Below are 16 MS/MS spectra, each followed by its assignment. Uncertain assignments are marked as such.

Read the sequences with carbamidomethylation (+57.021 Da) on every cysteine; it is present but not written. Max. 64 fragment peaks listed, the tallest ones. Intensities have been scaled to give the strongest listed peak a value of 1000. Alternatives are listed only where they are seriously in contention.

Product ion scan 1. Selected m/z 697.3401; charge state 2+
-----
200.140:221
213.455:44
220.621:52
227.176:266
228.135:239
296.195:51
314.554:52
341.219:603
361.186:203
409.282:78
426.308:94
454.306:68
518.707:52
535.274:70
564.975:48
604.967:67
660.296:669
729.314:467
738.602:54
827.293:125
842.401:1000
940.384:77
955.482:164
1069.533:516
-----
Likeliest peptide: ILNLLS(ph)PSDGER
Reliability: confident, 99%
Other candidates: none
PTMs: phosphorylation on S6
Monoisotopic mass: 1392.6650 Da
From protein: General transcription factor 3C polypeptide 3 (GTF3C3, Q9Y5Q9)
Position in protein: 277-288
Peak identities: int. LN-CO (200.140), b2 (227.176), int. LN (228.135), b3 (341.219), y3 (361.186), a4 (426.308), b4 (454.306), y10-H3PO4^2+ (535.274), y6 (660.296), y7-H3PO4 (729.314), y7 (827.293), y8-H3PO4 (842.401), y8 (940.384), y9-H3PO4 (955.482), y10-H3PO4 (1069.533)

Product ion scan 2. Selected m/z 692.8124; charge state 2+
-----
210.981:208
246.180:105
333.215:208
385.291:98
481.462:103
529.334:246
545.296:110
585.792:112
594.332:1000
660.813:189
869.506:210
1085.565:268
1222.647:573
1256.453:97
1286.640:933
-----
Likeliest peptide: SNM(ox)S(ph)PDKPVSVK
Reliability: fairly confident, 85%
Other candidates: S(ph)NM(ox)SPDKPVSVK (doubtful, 5%)
PTMs: oxidation on M3 and phosphorylation on S4
Monoisotopic mass: 1383.6105 Da
Peak identities (best match): y2 (246.180), y3 (333.215), y5 (529.334), precursor-CH4SO^2+ (660.813), y8 (869.506), y10-H3PO4 (1085.565)

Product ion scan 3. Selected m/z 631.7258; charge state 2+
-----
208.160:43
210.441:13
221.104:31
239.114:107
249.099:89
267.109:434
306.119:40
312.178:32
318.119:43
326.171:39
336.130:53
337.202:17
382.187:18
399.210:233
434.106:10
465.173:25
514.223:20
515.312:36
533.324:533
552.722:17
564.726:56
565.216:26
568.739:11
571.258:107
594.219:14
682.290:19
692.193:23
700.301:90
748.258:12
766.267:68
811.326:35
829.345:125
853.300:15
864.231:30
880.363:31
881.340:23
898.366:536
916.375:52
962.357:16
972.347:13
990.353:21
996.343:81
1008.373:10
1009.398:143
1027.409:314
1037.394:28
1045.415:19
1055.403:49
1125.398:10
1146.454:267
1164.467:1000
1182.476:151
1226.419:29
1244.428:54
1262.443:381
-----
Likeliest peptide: HES(ph)EEGDSHR
Reliability: confident, 99%
Other candidates: none
PTMs: phosphorylation on S3
Monoisotopic mass: 1261.4361 Da
From protein: Pre-mRNA 3'-end-processing factor FIP1 (FIP1L1, Q6UN15)
Position in protein: 552-561
Peak identities: a2 (239.114), b2-H2O (249.099), b2 (267.109), y2 (312.178), b3-H3PO4 (336.130), y3-NH3 (382.187), y3 (399.210), b3 (434.106), b4-H3PO4 (465.173), y5 (571.258), b5-H3PO4 (594.219), y6-H2O (682.290), b5 (692.193), y6 (700.301), b7-H3PO4 (766.267), y7-H2O (811.326), y7 (829.345), b8-H3PO4 (853.300), y8-H3PO4 (898.366), b9-H3PO4 (990.353), y8 (996.343), y9-H3PO4 (1027.409), precursor (1262.443)

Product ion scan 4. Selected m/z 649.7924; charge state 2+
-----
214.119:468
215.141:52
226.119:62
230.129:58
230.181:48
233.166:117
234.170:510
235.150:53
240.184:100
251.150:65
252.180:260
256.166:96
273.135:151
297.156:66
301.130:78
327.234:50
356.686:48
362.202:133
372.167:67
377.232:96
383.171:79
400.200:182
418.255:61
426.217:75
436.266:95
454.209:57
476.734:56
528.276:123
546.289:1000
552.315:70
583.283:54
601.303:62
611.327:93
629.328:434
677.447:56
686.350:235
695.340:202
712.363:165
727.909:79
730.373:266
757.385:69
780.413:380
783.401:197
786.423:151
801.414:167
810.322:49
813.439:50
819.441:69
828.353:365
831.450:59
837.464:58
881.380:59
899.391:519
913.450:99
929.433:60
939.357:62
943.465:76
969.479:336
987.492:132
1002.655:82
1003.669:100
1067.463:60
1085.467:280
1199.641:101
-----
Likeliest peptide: VNWATT(ph)PSSQK
Reliability: fairly confident, 95%
Other candidates: none
PTMs: phosphorylation on T6
Monoisotopic mass: 1297.5704 Da
Peak identities: b2 (214.119), int. NW-CO (273.135), int. NW (301.130), y3 (362.202), int. NWA (372.167), b3-NH3 (383.171), b3 (400.200), b4-NH3 (454.209), y5-H2O (528.276), y5 (546.289), y6-H3PO4 (629.328), y7-H3PO4 (730.373), y8-H3PO4 (801.414), y7 (828.353), y8-H2O (881.380), y8 (899.391), y9-H3PO4 (987.492), y9-H2O (1067.463), y9 (1085.467)

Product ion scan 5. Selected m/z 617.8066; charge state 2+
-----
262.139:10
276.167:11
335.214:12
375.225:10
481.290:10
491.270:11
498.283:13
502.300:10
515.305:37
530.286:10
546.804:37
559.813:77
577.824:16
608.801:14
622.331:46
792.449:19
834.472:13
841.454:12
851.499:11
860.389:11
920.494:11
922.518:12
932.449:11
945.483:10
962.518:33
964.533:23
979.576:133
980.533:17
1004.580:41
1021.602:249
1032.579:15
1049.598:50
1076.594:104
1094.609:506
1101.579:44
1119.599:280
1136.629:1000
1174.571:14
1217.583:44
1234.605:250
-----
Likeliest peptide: DGLPRT(ph)PSRR
Reliability: fairly confident, 90%
Other candidates: none
PTMs: phosphorylation on T6
Monoisotopic mass: 1233.5979 Da
From protein: Serine/arginine repetitive matrix protein 2 (SRRM2, Q9UQ35)
Position in protein: 1429-1438
Peak identities: y4-NH3 (498.283), y4 (515.305), precursor-H2O^2+ (608.801), b6-H3PO4 (622.331), y7-H3PO4 (851.499), y7-NH3 (932.449), b9-H3PO4 (962.518), y9-H3PO4 (1021.602), y9-H2O (1101.579), y9 (1119.599), precursor (1234.605)

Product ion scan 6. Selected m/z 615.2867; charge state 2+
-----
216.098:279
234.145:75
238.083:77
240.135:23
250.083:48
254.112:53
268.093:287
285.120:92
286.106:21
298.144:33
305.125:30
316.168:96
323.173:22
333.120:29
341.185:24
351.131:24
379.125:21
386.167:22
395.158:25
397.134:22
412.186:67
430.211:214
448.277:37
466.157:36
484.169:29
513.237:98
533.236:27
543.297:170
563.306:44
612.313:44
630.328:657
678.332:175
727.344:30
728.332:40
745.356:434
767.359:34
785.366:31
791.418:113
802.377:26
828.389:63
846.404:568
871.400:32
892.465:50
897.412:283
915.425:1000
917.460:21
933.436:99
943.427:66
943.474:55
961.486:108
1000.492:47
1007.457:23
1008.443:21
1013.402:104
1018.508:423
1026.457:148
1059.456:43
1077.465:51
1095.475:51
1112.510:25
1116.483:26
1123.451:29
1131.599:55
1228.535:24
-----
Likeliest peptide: IGS(ph)TIDDTISK
Reliability: fairly confident, 95%
Other candidates: none
PTMs: phosphorylation on S3
Monoisotopic mass: 1228.5588 Da
From protein: Clathrin interactor 1 (CLINT1, Q14677)
Position in protein: 208-218
Peak identities: y2 (234.145), b3-H3PO4 (240.135), b4-H3PO4 (341.185), y4 (448.277), y5 (563.306), y6 (678.332), b8-H3PO4 (785.366), y7 (791.418), y8 (892.465), y9-H3PO4 (961.486), y10-H3PO4 (1018.508), y9 (1059.456), y10 (1116.483)

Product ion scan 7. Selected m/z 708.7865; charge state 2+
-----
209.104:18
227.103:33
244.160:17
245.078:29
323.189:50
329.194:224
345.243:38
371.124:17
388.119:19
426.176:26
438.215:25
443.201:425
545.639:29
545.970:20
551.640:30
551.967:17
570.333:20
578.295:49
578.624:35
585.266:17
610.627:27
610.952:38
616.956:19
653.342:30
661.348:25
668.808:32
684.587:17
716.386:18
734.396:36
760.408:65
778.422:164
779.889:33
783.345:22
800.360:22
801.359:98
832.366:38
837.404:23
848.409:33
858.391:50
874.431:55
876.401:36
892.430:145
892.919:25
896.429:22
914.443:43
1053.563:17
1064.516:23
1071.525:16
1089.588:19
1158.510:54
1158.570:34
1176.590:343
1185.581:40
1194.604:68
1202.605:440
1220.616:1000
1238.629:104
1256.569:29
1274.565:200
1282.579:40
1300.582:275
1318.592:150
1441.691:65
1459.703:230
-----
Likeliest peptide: RGNDPLTS(ph)S(ph)PGR
Reliability: tentative, 45%
Other candidates: RGNDPLT(ph)SS(ph)PGR (tentative, 40%); RGNDPLT(ph)S(ph)SPGR (doubtful, 10%)
From protein: DNA replication licensing factor MCM2 (MCM2, P49736)
Position in protein: 19-30
Peak identities (best match): y3 (329.194), b4-NH3 (426.176), b4 (443.201), b6 (653.342), y8-H3PO4 (876.401)

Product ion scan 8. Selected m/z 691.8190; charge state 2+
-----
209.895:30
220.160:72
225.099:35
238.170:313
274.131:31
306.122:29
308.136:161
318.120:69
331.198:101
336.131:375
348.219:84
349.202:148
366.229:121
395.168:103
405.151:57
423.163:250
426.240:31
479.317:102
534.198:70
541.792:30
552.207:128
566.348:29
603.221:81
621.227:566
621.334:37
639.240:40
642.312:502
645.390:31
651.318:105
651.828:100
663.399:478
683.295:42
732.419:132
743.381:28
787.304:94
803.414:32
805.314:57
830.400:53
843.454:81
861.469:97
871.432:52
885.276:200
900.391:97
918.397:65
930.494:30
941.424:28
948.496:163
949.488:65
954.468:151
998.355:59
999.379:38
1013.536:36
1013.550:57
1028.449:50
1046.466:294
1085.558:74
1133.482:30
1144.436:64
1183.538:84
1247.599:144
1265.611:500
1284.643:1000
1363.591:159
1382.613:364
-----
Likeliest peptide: GRDVESVQT(ph)PSK
Reliability: fairly confident, 85%
Other candidates: anything else (doubtful, 15%)
PTMs: phosphorylation on T9
Monoisotopic mass: 1381.6239 Da
From protein: Proliferation marker protein Ki-67 (MKI67, P46013)
Position in protein: 320-331
Peak identities: y3 (331.198), precursor-NH3^2+ (683.295), b7 (743.381), b8 (871.432), b9-H3PO4 (954.468)

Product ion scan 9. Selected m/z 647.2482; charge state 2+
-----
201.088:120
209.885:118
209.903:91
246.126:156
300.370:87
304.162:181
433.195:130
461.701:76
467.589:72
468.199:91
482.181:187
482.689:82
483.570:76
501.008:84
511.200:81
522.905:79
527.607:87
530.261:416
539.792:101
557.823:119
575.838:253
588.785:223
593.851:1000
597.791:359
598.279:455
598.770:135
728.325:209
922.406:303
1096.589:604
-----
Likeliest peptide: SWGHES(ph)PEER
Reliability: confident, 99%
Other candidates: none
PTMs: phosphorylation on S6
Monoisotopic mass: 1292.4823 Da
From protein: G patch domain-containing protein 8 (GPATCH8, Q9UKJ3)
Position in protein: 1009-1018
Peak identities: a2 (246.126), y2 (304.162), y7-H3PO4^2+ (433.195), y8-H3PO4^2+ (461.701), b4 (468.199), y7^2+ (482.181), b9-H3PO4^2+ (511.200), y4 (530.261), y6-H3PO4 (728.325), y8-H3PO4 (922.406)

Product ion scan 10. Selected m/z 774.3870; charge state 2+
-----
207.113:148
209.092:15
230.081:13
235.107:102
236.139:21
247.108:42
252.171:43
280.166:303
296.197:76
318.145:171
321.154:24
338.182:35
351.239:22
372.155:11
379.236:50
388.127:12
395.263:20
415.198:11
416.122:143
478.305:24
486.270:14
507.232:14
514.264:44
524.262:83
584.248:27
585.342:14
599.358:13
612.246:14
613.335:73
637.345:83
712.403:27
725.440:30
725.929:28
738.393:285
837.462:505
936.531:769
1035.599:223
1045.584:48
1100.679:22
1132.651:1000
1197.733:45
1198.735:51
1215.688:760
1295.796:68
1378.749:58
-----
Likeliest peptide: AYT(ph)PVVVTLWYR
Reliability: confident, 99%
Other candidates: none
PTMs: phosphorylation on T3
Monoisotopic mass: 1546.7585 Da
From protein: Cyclin-dependent kinase 11B (CDK11B, P21127)
Position in protein: 593-604
Peak identities: a2 (207.113), b2 (235.107), int. PVV (296.197), b3-H3PO4 (318.145), y2-NH3 (321.154), y2 (338.182), a3 (388.127), int. PVVV (395.263), b4-H3PO4 (415.198), b3 (416.122), y3-NH3 (507.232), b5-H3PO4 (514.264), y3 (524.262), a5 (584.248), b5 (612.246), b6-H3PO4 (613.335), y4 (637.345), b7-H3PO4 (712.403), y5 (738.393), y6 (837.462), y7 (936.531), y8 (1035.599), y9 (1132.651), y10-H3PO4 (1215.688), y11-H3PO4 (1378.749)

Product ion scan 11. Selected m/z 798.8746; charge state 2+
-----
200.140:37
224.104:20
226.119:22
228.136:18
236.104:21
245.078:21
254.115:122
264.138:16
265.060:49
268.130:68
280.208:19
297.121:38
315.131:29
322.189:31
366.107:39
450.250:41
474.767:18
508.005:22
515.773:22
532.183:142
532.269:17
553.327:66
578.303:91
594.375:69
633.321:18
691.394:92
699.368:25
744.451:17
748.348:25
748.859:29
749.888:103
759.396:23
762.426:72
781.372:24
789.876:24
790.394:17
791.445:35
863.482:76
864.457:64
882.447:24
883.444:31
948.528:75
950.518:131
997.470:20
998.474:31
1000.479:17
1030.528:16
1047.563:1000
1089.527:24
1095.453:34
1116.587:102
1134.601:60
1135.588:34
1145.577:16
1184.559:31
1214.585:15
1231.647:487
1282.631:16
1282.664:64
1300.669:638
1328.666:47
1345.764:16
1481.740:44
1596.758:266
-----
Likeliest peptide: TPS(ph)PSPSTALQQFR
Reliability: confident, 98%
Other candidates: none
PTMs: phosphorylation on S3
Monoisotopic mass: 1595.7345 Da
From protein: Exonuclease 1 (EXO1, Q9UQ84)
Position in protein: 621-634
Peak identities: int. PS(ph) (265.060), b3-H3PO4 (268.130), y2 (322.189), b3 (366.107), y3 (450.250), y9-NH3^2+ (515.773), b5-H2O (532.183), y4 (578.303), y5 (691.394), y13-H3PO4^2+ (699.368), y13^2+ (748.348), precursor-H3PO4^2+ (749.888), y6 (762.426), precursor-H2O^2+ (789.876), y7 (863.482), y8 (950.518), y9-NH3 (1030.528), y9 (1047.563), y10-H2O (1116.587), y10 (1134.601), y11 (1231.647), y12-H3PO4 (1300.669), precursor (1596.758)

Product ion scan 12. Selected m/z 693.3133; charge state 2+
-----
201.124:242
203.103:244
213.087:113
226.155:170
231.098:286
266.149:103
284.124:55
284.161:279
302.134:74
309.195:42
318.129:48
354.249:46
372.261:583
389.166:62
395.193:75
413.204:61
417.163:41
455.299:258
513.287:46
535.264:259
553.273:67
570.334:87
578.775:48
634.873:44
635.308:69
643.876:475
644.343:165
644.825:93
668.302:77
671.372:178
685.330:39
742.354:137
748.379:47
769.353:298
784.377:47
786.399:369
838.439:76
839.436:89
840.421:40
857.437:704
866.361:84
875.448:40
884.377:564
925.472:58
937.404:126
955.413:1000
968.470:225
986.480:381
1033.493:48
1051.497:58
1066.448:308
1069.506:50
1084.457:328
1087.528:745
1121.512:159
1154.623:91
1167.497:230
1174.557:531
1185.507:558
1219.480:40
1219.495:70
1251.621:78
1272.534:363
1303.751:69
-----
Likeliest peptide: LSTEADTDT(ph)PKK
Reliability: confident, 99%
Other candidates: none
PTMs: phosphorylation on T9
Monoisotopic mass: 1384.6123 Da
From protein: Histone-lysine N-methyltransferase SETD2 (SETD2, Q9BYW2)
Position in protein: 1864-1875
Peak identities: b2 (201.124), int. TE-CO (203.103), int. TE-H2O (213.087), int. PK (226.155), int. TE (231.098), int. TEA-H2O (284.124), b3-H2O (284.161), int. TEA (302.134), int. STE (318.129), y3-H2O (354.249), y3 (372.261), int. STEA (389.166), b4-H2O (413.204), int. TEAD (417.163), y4-H3PO4 (455.299), y4-H2O (535.264), y4 (553.273), y5 (668.302), y6-H3PO4 (671.372), y6 (769.353), y7-H3PO4 (786.399), y8-H3PO4 (857.437), y7-H2O (866.361), y7 (884.377), y8-H2O (937.404), y8 (955.413), y9-H3PO4 (986.480), y9-H2O (1066.448), y9 (1084.457), y10-H3PO4 (1087.528), y10-H2O (1167.497), y11-H3PO4 (1174.557), y10 (1185.507), y11 (1272.534)

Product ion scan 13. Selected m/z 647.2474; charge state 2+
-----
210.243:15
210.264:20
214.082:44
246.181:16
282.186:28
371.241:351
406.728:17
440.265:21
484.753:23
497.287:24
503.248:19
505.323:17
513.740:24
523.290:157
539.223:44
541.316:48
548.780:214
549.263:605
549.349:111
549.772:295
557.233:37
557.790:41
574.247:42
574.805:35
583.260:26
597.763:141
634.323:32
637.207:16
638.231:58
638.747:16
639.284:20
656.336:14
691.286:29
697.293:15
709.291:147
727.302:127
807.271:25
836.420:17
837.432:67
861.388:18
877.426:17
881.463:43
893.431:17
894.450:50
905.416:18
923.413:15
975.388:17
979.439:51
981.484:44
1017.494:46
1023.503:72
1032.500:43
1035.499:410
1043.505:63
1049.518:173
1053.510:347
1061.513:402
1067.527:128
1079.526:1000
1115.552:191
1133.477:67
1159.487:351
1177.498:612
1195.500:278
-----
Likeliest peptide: ESS(ph)RDTS(ph)PVR
Reliability: leaning, 65%
Other candidates: ES(ph)SRDTS(ph)PVR (doubtful, 20%); anything else (doubtful, 15%)
From protein: CLIP-associating protein 2 (CLASP2, O75122)
Position in protein: 535-544
Peak identities (best match): y3 (371.241), y7-H3PO4^2+ (406.728), y4-H3PO4 (440.265), y5-H3PO4 (541.316), b5-H3PO4 (557.233), b5-H2O (637.207), precursor-H2O^2+ (638.231), precursor-NH3^2+ (638.747), y5 (639.284), y6-H3PO4 (656.336), y8-H3PO4 (979.439)

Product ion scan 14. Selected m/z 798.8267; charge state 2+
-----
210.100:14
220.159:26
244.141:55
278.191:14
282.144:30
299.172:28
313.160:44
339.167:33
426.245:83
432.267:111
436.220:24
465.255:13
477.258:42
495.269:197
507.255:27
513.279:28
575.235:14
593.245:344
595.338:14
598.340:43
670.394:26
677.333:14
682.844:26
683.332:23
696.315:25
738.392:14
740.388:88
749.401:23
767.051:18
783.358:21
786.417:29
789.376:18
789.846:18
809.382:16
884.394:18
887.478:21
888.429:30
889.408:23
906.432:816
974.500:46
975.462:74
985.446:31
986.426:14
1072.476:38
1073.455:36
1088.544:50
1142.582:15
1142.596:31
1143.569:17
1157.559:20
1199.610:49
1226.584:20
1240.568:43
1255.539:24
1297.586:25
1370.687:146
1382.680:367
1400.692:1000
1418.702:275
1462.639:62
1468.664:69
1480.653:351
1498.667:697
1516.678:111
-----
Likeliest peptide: RSS(ph)LS(ph)PPSSAYER
Reliability: fairly confident, 90%
Other candidates: none
PTMs: phosphorylation on S3 and phosphorylation on S5
Monoisotopic mass: 1595.6382 Da
From protein: Histone-lysine N-methyltransferase SETD2 (SETD2, Q9BYW2)
Position in protein: 2078-2090
Peak identities: b2 (244.141), int. PPS (282.144), b3-H3PO4 (313.160), b4-H3PO4 (426.245), b5-H3PO4 (593.245), y7 (809.382), y8-H2O (888.429), y8-NH3 (889.408), y8 (906.432), y9-H3PO4 (975.462), y10-H3PO4 (1088.544), y11-H3PO4 (1255.539)

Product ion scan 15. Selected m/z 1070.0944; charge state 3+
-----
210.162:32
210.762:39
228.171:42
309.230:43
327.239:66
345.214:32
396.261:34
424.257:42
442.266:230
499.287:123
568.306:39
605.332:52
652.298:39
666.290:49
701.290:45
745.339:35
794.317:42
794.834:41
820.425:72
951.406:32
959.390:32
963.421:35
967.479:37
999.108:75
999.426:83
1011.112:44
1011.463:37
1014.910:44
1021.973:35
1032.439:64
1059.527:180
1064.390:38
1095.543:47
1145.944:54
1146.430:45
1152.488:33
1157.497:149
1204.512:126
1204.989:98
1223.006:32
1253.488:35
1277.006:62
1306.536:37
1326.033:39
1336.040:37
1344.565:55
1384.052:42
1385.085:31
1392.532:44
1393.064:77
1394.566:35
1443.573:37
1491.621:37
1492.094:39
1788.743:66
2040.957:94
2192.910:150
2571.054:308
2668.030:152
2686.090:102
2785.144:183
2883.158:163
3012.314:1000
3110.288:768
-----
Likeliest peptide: KVVDYSQFQES(ph)DDADEDYGRDS(ph)GPPTK
Reliability: confident, 99%
Other candidates: none
PTMs: phosphorylation on S11 and phosphorylation on S22
Monoisotopic mass: 3207.2595 Da
From protein: Nuclear ubiquitous casein and cyclin-dependent kinase substrate 1 (NUCKS1, Q9H1E3)
Position in protein: 9-35
Peak identities: b2-H2O (210.162), b2 (228.171), b3-H2O (309.230), b3 (327.239), y3 (345.214), b4-H2O (424.257), b4 (442.266), y5 (499.287), y6-H3PO4 (568.306), b5 (605.332), y12-H3PO4^2+ (652.298), y6 (666.290), y12^2+ (701.290), y14-H3PO4^2+ (745.339), y14^2+ (794.317), b7 (820.425), b8 (967.479), y10-H3PO4 (1059.527), b9 (1095.543), y20-H3PO4^2+ (1145.944), y10 (1157.497), b21-H3PO4^2+ (1223.006), y22-H3PO4^2+ (1253.488), y24-H3PO4^2+ (1392.532), y26-H3PO4^2+ (1491.621), y25-H3PO4 (2883.158)

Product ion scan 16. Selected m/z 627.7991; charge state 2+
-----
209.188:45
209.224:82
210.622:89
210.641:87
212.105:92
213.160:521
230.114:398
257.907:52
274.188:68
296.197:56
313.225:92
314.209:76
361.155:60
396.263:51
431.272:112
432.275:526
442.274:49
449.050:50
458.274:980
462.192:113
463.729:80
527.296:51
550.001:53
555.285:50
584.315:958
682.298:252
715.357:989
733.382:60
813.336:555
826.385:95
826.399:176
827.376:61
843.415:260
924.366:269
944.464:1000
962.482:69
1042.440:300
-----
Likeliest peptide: VLTQMGS(ph)PSVR
Reliability: confident, 99%
Other candidates: none
PTMs: phosphorylation on S7
Monoisotopic mass: 1253.5839 Da
From protein: Mothers against decapentaplegic homolog 2 (SMAD2, Q15796)
Position in protein: 452-462
Peak identities: int. TQ-H2O (212.105), b2 (213.160), int. TQ (230.114), y2 (274.188), b3-H2O (296.197), b3 (314.209), int. TQM (361.155), b4 (442.274), y4 (458.274), y8-H2O^2+ (462.192), y5-H3PO4 (527.296), y6-H3PO4 (584.315), y6 (682.298), y7-H3PO4 (715.357), y7 (813.336), y8-H3PO4 (843.415), y8-NH3 (924.366), y9-H3PO4 (944.464), y9 (1042.440)

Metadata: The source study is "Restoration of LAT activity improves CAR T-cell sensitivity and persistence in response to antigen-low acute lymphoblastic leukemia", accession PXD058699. Sampled organism(s): Homo sapiens. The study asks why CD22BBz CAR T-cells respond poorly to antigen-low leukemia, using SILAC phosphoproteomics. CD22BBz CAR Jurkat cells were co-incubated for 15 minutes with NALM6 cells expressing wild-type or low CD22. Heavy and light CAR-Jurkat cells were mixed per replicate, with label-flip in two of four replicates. Enzymatic digestion was performed using trypsin. The peptides were measured on Q Exactive HF-X. Multiply charged fragments may be listed at their singly charged m/z, since the data were charge-deconvoluted.